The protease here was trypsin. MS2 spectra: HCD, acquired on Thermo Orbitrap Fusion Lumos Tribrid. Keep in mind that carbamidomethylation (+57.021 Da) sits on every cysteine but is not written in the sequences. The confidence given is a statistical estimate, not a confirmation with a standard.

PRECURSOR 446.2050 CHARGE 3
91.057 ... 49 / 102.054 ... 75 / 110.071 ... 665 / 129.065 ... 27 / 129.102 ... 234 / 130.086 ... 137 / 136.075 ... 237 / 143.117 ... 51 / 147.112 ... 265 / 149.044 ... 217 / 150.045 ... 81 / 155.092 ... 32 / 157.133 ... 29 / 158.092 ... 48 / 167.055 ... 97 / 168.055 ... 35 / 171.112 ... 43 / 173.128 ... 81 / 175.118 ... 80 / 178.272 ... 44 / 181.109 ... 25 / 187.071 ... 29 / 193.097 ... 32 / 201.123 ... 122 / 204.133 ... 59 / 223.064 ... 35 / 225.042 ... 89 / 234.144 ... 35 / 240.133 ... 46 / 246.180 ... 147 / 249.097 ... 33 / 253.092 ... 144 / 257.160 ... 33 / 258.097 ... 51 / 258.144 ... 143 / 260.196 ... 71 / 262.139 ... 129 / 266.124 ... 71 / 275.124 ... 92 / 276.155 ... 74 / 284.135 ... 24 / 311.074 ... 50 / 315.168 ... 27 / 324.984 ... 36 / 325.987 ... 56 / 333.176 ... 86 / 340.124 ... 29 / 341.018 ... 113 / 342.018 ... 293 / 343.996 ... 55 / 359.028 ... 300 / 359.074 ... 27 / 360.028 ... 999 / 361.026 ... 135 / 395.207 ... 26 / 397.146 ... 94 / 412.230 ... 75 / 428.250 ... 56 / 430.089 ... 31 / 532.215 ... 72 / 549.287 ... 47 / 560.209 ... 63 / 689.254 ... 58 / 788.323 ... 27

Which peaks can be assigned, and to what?
147.11: y1, 412.23: y3, 549.29: y4, 253.09: b2, 340.12: b3, 397.15: b4, 560.21: b5, 689.25: b6, 788.32: b7, 129.10: y1-H2O, 130.09: y1-NH3, 257.16: y2-H2O, 258.14: y2-NH3, 395.21: y3-NH3, 532.22: a5, 102.05: E immonium, 110.07: H immonium, 136.08: Y immonium

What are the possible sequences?
  HDSGYEVHHQK, probability 0.99

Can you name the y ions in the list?
y1, y3 and y4.

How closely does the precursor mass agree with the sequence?
Since the calculated m/z is 446.2058, the error works out to -1.8 ppm.

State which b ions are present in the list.
b2, b3, b4, b5, b6 and b7.

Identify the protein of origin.
Amyloid-beta precursor protein (APP, P05067), residues 677 to 687.